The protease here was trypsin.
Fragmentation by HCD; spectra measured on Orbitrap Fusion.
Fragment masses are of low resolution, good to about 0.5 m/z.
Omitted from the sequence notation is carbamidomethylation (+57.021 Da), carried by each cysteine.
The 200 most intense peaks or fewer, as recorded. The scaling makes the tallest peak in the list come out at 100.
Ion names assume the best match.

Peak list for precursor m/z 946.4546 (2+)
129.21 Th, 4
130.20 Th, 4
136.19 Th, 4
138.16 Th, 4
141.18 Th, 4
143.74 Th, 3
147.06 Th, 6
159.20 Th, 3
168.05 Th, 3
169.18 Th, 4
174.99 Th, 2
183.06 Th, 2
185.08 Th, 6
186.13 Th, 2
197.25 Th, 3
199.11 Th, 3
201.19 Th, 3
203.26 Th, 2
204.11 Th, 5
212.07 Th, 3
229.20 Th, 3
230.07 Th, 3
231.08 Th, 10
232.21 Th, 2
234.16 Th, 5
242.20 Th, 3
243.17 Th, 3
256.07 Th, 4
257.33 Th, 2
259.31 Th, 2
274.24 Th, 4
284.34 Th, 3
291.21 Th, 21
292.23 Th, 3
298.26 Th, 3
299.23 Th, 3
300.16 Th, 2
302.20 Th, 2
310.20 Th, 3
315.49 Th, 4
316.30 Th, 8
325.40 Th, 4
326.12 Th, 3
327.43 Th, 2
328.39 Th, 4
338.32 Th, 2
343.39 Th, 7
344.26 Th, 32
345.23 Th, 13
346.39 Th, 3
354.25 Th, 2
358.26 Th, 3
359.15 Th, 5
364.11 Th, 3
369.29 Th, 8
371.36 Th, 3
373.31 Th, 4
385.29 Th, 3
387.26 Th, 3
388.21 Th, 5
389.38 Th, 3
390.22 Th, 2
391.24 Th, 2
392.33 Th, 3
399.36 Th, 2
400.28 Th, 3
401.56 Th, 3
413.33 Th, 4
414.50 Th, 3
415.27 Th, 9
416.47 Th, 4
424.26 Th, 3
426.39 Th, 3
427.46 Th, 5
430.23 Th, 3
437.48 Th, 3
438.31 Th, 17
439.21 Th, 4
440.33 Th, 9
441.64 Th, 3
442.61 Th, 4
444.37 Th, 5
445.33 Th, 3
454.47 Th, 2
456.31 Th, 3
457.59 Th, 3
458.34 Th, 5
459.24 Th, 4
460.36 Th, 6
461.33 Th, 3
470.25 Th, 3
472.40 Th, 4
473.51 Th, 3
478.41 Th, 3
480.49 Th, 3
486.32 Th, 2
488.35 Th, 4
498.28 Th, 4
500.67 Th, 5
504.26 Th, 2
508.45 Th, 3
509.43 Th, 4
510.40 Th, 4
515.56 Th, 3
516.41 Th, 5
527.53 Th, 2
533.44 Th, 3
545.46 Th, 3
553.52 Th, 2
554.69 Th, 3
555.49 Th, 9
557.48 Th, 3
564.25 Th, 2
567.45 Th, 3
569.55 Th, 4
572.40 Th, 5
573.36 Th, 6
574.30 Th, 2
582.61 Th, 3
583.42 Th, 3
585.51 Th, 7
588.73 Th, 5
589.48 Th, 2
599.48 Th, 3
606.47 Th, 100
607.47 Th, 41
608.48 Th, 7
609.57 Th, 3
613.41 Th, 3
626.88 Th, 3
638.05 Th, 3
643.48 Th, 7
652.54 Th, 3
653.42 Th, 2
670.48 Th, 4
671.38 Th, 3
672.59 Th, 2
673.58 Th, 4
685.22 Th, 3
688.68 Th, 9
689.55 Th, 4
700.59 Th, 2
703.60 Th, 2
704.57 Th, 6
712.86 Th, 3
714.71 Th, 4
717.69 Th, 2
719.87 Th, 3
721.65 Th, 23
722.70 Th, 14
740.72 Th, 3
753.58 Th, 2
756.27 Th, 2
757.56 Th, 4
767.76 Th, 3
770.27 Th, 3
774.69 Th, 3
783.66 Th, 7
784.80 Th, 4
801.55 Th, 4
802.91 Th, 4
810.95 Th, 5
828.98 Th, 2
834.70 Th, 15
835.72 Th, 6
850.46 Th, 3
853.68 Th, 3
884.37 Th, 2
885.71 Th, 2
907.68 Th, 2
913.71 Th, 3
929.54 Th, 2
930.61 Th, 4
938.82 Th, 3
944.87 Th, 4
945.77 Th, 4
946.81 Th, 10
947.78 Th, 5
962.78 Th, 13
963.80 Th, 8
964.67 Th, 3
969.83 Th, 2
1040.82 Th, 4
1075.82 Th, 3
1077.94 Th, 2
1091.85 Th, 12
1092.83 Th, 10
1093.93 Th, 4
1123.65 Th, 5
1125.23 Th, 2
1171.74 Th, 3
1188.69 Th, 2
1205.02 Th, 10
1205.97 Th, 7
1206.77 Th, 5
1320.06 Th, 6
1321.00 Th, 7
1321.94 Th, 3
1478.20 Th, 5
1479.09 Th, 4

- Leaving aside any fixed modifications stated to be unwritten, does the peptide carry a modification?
  Nope.

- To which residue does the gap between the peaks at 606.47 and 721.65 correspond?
  The residue matching the gap of 115.18 is aspartate (D), residue mass 115.03.

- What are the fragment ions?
  y3 +GSK at 291.21 | y4 +F at 438.31 | y5 +A at 509.43 | y6 +P at 606.47 | y7 +D at 721.65 | y8 +I at 834.70 | y9 +Q at 962.78 | y10 +E at 1091.85 | y11 +L at 1205.02 | b2 +DD at 231.08 | b3 +L at 344.26 | b4 +A at 415.27 | b5 +G at 472.40 | b6 +T at 573.36 | b7 +D at 688.68 | b8 +L at 801.55 | b9 +E at 930.61 | b11 +QI at 1171.74 | b5-H2O at 454.47 | b6-H2O at 555.49 | b7-H2O at 670.48 | a2 at 203.26 | a3 at 316.30 | a6 at 545.46 | y4 13C at 439.21 | b6 13C at 574.30 | y6 13C at 607.47 | b7 13C at 689.55 | y8 13C at 835.72 | y9 13C at 963.80 | y10 13C at 1092.83 | y11 13C at 1205.97

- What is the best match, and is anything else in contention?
  DDLAGTDLEQIDPAFGSK [confident]